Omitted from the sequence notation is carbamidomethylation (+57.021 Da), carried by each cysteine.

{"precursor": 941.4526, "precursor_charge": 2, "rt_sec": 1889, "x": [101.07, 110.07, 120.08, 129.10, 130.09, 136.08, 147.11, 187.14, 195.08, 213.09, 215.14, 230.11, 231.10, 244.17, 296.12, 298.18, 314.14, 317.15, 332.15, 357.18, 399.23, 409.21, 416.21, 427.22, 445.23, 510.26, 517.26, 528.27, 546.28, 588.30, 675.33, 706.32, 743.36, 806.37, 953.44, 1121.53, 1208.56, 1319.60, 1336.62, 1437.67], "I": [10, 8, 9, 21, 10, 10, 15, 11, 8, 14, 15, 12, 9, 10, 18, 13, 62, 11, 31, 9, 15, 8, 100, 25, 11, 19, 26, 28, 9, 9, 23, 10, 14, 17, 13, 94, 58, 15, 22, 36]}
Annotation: 147.11 is y1 +K, 416.21 is y4 +PGD, 517.26 is y5 +T, 588.30 is y6 +A, 675.33 is y7 +S, 806.37 is y8 +M, 953.44 is y9 +F, 1121.53 is y11 +PA, 1208.56 is y12 +S, 1336.62 is y13 +Q, 1437.67 is y14 +T, 231.10 is b2 +ET, 332.15 is b3 +T, 445.23 is b4 +L, 546.28 is b5 +T, 129.10 is y1-H2O, 130.09 is y1-NH3, 1319.60 is y13-NH3, 213.09 is b2-H2O, 314.14 is b3-H2O, 427.22 is b4-H2O, 528.27 is b5-H2O, 743.36 is b7-H2O, 187.14 is int(TL-CO), 215.14 is int(TL), 230.11 is int(TQ), 317.15 is int(TQS), 357.18 is int(SATP), 101.07 is immonium Q, 120.08 is immonium F
Best match: ETTLTQSPAFMSATPGDK
Confidence: 99%
Also possible: nothing close
PTMs: none; Error: +4.3 ppm; Matched intensity: 86%

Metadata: Material from Homo sapiens was analysed. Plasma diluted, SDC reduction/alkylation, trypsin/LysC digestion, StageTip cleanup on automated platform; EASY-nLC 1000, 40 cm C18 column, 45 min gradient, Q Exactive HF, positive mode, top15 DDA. Recorded for this sample: material: blood plasma; clinical group: obesity; extract: undepleted plasma digest. These are HCD spectra.